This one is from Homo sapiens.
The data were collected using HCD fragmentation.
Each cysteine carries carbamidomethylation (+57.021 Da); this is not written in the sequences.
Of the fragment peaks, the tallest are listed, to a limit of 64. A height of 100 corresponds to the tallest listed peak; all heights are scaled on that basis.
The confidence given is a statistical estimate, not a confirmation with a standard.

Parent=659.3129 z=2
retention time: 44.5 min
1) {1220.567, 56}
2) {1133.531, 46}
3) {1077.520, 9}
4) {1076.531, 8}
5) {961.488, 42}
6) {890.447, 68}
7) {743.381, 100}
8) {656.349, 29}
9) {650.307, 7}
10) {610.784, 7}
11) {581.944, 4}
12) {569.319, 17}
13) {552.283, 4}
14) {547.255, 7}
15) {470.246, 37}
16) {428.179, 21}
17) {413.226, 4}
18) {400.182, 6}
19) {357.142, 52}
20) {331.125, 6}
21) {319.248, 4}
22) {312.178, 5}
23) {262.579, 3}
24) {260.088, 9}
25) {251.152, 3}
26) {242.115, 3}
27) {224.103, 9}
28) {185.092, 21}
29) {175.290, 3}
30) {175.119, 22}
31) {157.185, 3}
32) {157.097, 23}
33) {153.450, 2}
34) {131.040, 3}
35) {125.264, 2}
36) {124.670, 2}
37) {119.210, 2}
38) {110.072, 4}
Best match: PSGDAFSSVGTHR - 0.99
Modified residues: none
Calculated mass: 1316.6109 Da
Bond coverage: 12 of 12
Taxon: Homo sapiens
Order taken from the database: none
Assignments: 110.072: imm H, 157.097: a2, 175.119: y1, 185.092: b2, 224.103: b3-H2O, 242.115: b3, 260.088: SGD internal, 312.178: y2, 331.125: SGDA internal, 357.142: b4, 400.182: a5, 413.226: y3, 428.179: b5, 470.246: y4, 552.283: y5-NH3, 569.319: y5, 610.784: y12²⁺, 650.307: precursor-H2O²⁺, 656.349: y6, 743.381: y7, 890.447: y8, 961.488: y9, 1133.531: y11, 1220.567: y12